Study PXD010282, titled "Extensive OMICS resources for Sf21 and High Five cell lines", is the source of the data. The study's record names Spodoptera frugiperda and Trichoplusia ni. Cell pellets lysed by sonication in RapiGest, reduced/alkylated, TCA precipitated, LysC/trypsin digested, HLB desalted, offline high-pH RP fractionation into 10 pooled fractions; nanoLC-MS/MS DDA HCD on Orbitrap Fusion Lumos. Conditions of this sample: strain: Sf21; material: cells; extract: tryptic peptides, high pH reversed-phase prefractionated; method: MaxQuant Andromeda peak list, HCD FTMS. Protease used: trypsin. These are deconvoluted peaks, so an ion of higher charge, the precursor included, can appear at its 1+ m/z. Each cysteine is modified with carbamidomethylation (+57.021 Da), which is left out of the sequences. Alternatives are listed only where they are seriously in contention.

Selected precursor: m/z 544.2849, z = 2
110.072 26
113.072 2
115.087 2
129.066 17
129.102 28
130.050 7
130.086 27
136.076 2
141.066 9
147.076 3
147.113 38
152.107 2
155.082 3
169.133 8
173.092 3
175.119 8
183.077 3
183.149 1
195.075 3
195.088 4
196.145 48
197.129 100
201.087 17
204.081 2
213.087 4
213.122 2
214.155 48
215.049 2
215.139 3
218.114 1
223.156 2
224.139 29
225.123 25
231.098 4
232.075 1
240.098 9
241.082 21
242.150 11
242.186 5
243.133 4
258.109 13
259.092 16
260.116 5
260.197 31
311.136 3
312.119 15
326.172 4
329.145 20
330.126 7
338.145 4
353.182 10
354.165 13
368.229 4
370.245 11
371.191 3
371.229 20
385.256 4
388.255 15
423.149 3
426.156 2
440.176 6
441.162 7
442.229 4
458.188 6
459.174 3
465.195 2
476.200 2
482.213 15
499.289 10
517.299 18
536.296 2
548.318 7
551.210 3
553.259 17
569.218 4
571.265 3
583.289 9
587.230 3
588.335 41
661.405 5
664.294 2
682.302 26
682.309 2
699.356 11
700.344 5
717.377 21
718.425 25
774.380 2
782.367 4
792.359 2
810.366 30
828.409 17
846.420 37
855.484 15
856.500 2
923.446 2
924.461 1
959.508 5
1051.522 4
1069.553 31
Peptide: QLEEAEQLK (0.99)
PTMs: none | Chemical formula: C46H78N12O18 | Calculated mass: 1086.5557 Da | Error: -0.4 ppm | Explained intensity: 58% | Backbone bonds with an ion: 8 of 8 | Precursor neutral mass: 1086.555 Da | Order not fixed by the main ion series: none
Marked peaks:
129.102 → y1-H2O+
130.086 → y1-NH3+
147.113 → y1+
173.092 → int. EA-CO
183.077 → int. EA-H2O
201.087 → int. EA
214.155 → a2+
215.139 → int. LE-CO
224.139 → b2-H2O+
225.123 → b2-NH3+
231.098 → int. EE-CO
240.098 → int. EQ-H2O
241.082 → int. EE-H2O
242.150 → b2+
242.186 → y2-H2O+
243.133 → int. LE
258.109 → int. EQ
259.092 → int. EE
260.197 → y2+
311.136 → int. AEQ-H2O
329.145 → int. AEQ
353.182 → b3-H2O+
354.165 → b3-NH3+
370.245 → y3-H2O+
371.191 → b3+
371.229 → y3-NH3+
388.255 → y3+
442.229 → int. AEQL
458.188 → int. EAEQ
459.174 → int. EEAE
499.289 → y4-H2O+
517.299 → y4+
553.259 → b5-H2O+
588.335 → y5+
682.302 → b6-H2O+
717.377 → y6+
810.366 → b7-H2O+
828.409 → y7-H2O+
846.420 → y7+
923.446 → b8-H2O+
959.508 → y8+